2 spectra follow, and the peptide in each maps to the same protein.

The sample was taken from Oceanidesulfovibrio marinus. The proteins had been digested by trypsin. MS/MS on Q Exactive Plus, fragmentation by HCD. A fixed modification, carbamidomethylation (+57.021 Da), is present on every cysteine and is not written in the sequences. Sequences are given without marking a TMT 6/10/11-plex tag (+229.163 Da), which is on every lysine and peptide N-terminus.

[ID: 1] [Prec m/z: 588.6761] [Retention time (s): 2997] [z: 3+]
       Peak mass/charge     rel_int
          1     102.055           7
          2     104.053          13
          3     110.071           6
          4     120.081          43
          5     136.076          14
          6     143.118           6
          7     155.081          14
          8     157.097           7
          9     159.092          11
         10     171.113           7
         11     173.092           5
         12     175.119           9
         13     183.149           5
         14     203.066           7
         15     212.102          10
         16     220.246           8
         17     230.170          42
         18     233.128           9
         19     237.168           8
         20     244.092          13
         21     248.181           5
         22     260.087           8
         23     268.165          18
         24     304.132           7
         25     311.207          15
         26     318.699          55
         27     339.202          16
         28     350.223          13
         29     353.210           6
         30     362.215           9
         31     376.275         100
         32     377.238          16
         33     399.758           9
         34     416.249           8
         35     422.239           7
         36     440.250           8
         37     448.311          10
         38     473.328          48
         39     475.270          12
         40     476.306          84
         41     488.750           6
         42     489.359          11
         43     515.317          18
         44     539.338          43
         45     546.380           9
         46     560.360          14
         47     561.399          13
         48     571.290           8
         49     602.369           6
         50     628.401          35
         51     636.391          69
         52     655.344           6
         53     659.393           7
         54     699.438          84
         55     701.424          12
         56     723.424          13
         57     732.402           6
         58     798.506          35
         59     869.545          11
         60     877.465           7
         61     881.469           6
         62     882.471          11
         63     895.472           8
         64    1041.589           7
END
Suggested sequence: WVLAVAGDSPYK
Probability correct: 0.99
Could also be: none
Identified fragments:
- y1, 376.28
- y2, 539.34
- y3, 636.39
- y3 2+, 318.70
- y4, 723.42
- y4 2+, 362.22
- y6, 895.47
- b1, 416.25
- b2, 515.32
- b3, 628.40
- b4, 699.44
- b5, 798.51
- b6, 869.55
- b8, 1041.59
- y4-H2O 2+, 353.21
- y6-H2O, 877.47
- int. AV-CO, 143.12
- int. AV, 171.11
- int. DS, 203.07
- int. AGD, 244.09
- int. GDS, 260.09
- Y immonium, 136.08
- W immonium, 159.09
- cleaved tag, 230.17

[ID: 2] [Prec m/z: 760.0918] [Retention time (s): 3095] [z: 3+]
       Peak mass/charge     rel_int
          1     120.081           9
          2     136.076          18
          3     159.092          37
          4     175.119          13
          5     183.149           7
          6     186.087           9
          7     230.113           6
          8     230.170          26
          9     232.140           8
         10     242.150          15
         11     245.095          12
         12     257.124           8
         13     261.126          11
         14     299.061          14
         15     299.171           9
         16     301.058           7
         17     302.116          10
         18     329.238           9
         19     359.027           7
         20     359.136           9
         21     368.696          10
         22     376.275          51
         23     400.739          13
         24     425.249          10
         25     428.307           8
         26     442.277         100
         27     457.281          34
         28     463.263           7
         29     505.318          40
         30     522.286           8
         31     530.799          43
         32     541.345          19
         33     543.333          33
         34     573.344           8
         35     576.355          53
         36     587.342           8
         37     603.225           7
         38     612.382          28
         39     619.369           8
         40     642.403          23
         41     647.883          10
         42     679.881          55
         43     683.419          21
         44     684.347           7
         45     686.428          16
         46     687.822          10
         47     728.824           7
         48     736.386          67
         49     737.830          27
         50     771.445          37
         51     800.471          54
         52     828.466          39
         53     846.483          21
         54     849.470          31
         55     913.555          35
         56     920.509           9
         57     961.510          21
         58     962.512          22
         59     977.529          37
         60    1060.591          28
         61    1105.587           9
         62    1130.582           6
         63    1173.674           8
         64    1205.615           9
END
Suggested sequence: IETLNLM[Oxidation]LQGALCAEK
Probability correct: 0.99
Could also be: none
Identified fragments:
- y1, 376.28
- y2, 505.32
- y3, 576.36
- y4, 736.39
- y4 2+, 368.70
- y5, 849.47
- y6, 920.51
- y7, 977.53
- y8, 1105.59
- b3, 573.34
- b4, 686.43
- b5, 800.47
- b6, 913.56
- b7, 1060.59
- b8, 1173.67
- int. GAL, 242.15
- int. QGA, 257.12
- int. LQG, 299.17
- cleaved tag, 230.17
Apparently also in the isolation window: VVDVEGPM[Oxidation]GWDYAAVPLGR/3 at m/z 759.39, with y1 175.12, y2 232.14, b2 428.31, y4 442.28, y5 541.35, b3 543.33, y6 612.38, b4 642.40, y7 683.42, b5 771.45, b6 828.47, y8 846.48, y9 961.51

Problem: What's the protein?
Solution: ATP phosphoribosyltransferase (hisG, A0A6P1ZJL5).

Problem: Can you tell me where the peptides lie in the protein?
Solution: WVLAVAGDSPYK (101-112), IETLNLMLQGALCAEK (206-221).

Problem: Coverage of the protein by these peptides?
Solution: 28 of the 293 residues, or 10%.